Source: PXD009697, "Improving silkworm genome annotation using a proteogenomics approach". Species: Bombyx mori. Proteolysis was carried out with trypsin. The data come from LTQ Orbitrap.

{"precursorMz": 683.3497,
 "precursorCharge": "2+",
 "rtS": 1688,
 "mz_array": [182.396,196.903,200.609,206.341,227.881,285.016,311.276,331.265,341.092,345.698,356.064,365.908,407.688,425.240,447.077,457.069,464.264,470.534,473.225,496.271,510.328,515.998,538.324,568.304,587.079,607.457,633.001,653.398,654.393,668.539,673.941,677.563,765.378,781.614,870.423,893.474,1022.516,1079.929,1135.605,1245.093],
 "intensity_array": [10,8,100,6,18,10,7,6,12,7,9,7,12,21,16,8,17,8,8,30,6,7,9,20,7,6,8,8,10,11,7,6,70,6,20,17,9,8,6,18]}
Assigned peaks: y7 765.378 | y8 +K 893.474 | y9 +E 1022.516 | y10 +I 1135.605 | y10^2 568.304 | b4 473.225 | b8 870.423
Call: TQ[Deamidated]IEKPGDYSVK
Certainty: 85%
PTMs: deamidation on Q2
Formula: C60H96N14O22
Matched intensity: 26%
Observed mass: 1364.685 Da
Residues whose order the peaks leave open: T1-Q2, P6-D8, Y9-K12